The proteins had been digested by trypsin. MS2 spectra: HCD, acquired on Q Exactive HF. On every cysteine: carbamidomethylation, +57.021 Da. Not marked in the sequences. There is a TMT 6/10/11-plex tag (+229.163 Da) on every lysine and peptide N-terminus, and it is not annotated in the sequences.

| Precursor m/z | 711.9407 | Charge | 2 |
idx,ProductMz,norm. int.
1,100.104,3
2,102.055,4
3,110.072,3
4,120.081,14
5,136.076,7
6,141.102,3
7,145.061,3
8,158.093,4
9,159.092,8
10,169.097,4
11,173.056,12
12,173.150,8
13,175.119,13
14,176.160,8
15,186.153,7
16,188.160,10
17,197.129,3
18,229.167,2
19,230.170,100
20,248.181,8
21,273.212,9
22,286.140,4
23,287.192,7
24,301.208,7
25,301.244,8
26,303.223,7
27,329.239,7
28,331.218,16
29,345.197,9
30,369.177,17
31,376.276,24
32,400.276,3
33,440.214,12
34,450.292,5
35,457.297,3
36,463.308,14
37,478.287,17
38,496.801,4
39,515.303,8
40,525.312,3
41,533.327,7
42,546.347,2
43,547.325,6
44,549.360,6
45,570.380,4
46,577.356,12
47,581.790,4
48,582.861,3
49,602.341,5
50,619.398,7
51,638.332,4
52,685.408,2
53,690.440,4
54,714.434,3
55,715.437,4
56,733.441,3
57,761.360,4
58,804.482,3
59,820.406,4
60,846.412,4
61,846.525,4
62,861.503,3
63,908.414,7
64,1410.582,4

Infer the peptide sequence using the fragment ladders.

A precursor at m/z 711.9407 with charge 2+ means a neutral mass of 1421.867 Da.

y ions in order from the C-terminus, measured from water plus a proton (19.018):
y1 376.276: +357.258 = K(+229.16)
y2 463.308: +87.032 = S
y? 619.398: +156.090 = tentatively R, or G + V, order unknown
y? 733.441: +114.043 = N
y? 846.525: +113.084 = L/I
Subtracting the last y ion from MH+: 576.35 = an unresolved gap

b ions: N-terminus first, starting mass one proton (1.007):
b1 331.218: +330.211 = T with the terminal +229.16
b2 478.287: +147.069 = F
b3 577.356: +99.069 = V
b4 690.440: +113.084 = L/I
b5 804.482: +114.042 = N
b6 861.503: +57.021 = G
What is left from the last b ion to MH+ less water: 543.36 = an unresolved gap

The complement of y 463.308 lies 99.07 from b 861.503: V

Peptide match TFVLNGVSK; calc. mass 1421.865 Da. The mass differences alone cannot distinguish L from I.

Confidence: very high
Peak labels:
mz,ion
376.276,y1
463.308,y2
619.398,y4
733.441,y5
846.525,y6
331.218,b1
478.287,b2
577.356,b3
690.440,b4
804.482,b5
861.503,b6
715.437,y5-H2O
303.223,a1
450.292,a2
549.360,a3
120.081,imm F
230.170,cleaved tag